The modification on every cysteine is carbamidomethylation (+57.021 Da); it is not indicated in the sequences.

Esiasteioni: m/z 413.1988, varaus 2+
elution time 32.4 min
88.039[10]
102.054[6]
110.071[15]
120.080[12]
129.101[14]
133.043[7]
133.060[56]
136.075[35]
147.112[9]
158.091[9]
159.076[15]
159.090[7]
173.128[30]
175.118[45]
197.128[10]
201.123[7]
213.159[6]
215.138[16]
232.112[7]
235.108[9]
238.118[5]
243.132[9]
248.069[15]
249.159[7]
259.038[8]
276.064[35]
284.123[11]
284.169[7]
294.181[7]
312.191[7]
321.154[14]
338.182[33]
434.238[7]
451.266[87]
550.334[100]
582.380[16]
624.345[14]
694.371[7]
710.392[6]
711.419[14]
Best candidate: DCGKAFK, probability 65% or anything else, probability 35%
Fragment ions:
147.112 y_1
294.181 y_2
550.334 y_5
276.064 b_2
129.101 y_1-H2O
88.039 a_1
248.069 a_2
120.080 Imm-F
133.043 Imm-C(cam)

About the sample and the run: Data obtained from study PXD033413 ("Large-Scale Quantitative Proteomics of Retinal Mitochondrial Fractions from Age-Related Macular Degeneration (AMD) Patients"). Sample: Homo sapiens. Recorded for this sample: material: retinal pigment epithelium, organelle-enriched fraction; clinical group: no AMD (Minnesota Grading System stage 1). The digestion used trypsin. Spectra from Orbitrap Fusion Lumos.